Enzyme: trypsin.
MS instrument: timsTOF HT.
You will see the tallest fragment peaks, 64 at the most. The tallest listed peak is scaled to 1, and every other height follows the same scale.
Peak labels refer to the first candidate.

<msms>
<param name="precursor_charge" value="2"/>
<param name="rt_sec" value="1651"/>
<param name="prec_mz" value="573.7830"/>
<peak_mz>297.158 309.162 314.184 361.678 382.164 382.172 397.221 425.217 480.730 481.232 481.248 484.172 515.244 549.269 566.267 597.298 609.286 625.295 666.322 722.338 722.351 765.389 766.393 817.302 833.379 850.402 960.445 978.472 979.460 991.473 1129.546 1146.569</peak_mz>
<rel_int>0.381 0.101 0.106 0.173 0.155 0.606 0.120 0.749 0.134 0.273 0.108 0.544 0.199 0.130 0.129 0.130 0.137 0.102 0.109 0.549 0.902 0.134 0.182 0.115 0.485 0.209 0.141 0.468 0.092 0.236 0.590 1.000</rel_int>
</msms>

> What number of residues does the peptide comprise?
The peptide has 11 residues.

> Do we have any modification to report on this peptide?
No reportable modification.

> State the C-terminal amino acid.
Histidine (H).

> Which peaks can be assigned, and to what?
mz,ion
382.172,y3+
481.248,y4+
625.295,y6+
722.351,y7+
361.678,y7++
850.402,y8+
978.472,y9+
297.158,b3+
425.217,b4+
666.322,b7+
765.389,b8+
991.473,b10+
833.379,y8-NH3+
960.445,y9-H2O+
480.730,y9-H2O++
397.221,a4+

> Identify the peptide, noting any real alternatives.
PAQQPSGVPEH 99%

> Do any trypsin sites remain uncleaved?
None present.

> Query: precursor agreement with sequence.
The error is +4.3 ppm, given a calculated m/z of 573.7805.

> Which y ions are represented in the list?
y3, y4, y6, y7, y8 and y9.

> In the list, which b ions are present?
b3, b4, b7, b8 and b10.